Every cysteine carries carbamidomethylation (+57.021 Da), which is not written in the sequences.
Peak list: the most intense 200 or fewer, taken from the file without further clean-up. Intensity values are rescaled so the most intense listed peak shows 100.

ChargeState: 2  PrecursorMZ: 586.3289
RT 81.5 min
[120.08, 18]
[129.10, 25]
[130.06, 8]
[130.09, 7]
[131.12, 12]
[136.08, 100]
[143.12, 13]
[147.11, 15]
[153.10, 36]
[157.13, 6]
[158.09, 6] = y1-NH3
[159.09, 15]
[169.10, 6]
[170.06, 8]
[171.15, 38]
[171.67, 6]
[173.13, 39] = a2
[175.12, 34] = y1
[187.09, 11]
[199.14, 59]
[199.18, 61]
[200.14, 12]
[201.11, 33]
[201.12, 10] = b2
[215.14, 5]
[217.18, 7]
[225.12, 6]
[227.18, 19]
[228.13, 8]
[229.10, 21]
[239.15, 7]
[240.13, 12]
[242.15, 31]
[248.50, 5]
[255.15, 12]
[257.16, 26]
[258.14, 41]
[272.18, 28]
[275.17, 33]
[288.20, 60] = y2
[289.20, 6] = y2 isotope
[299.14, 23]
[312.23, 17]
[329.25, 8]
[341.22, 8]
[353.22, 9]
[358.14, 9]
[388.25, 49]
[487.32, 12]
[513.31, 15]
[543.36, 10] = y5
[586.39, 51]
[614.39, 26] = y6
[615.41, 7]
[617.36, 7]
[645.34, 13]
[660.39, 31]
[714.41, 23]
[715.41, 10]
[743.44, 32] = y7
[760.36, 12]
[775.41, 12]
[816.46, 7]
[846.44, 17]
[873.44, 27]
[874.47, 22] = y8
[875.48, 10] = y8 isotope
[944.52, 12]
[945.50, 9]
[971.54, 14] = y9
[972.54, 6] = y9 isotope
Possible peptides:
  SLPMEAGVVLR	99%
Modifications: none
Molecular formula: C51H90N14O15S
Theoretical neutral mass: 1170.6431 Da
Mass error: +0.1 ppm
Explained intensity: 19%
Backbone bonds with an ion: 7 of 10
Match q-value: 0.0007
Observed mass: 1170.643 Da
Specificity: one end was not made by the enzyme
Stretches of unproven order: S1-L2, G7-V9

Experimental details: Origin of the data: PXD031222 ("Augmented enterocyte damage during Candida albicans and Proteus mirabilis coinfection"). Species listed for the study: Candida albicans and Proteus mirabilis HI4320. Conditions of this sample: strain: HI4320; medium: KBM cell culture medium; treatment: none (unconditioned medium); time: 5 h. Cleavage enzyme: trypsin. Spectra were acquired on Q Exactive HF.